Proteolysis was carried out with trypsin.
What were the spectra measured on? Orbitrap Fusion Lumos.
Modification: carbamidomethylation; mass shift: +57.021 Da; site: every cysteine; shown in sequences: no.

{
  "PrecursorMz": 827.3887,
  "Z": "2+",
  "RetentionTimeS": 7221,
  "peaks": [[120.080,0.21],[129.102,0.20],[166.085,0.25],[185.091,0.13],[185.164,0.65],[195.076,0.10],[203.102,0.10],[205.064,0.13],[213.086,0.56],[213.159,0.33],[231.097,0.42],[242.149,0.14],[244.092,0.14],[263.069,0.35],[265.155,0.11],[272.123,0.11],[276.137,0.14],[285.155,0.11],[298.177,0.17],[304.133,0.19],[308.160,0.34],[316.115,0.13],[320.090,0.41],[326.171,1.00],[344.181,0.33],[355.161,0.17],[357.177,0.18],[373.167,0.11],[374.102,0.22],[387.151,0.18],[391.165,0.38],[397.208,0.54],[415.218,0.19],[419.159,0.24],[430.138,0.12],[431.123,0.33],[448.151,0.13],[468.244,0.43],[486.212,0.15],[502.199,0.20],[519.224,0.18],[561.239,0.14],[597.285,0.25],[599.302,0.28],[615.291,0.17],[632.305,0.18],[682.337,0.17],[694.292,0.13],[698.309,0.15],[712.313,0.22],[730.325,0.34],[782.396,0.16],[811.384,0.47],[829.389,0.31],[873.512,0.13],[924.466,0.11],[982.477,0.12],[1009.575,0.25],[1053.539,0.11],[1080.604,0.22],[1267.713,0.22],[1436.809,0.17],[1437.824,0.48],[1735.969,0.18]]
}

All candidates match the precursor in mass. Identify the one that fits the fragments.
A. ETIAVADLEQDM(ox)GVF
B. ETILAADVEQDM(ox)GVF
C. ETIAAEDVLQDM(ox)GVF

C, that is, ETIAAEDVLQDM(ox)GVF. The b and y ions that match come to 5 for A, 4 for B and 8 for C.

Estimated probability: 99%
Fragment annotation: 166.085 (y1), 265.155 (y2), 231.097 (b2), 344.181 (b3), 415.218 (b4), 615.291 (b6), 730.325 (b7), 829.389 (b8), 694.292 (y6-H2O), 213.086 (b2-H2O), 326.171 (b3-H2O), 397.208 (b4-H2O), 468.244 (b5-H2O), 597.285 (b6-H2O), 712.313 (b7-H2O), 811.384 (b8-H2O), 203.102 (a2), 272.123 (AAE internal), 304.133 (M(ox)GV internal), 316.115 (AED internal), 320.090 (DM(ox)G internal), 357.177 (LQD internal), 387.151 (AAED internal), 419.159 (DM(ox)GV internal), 448.151 (QDM(ox)G internal), 120.080 (imm. F)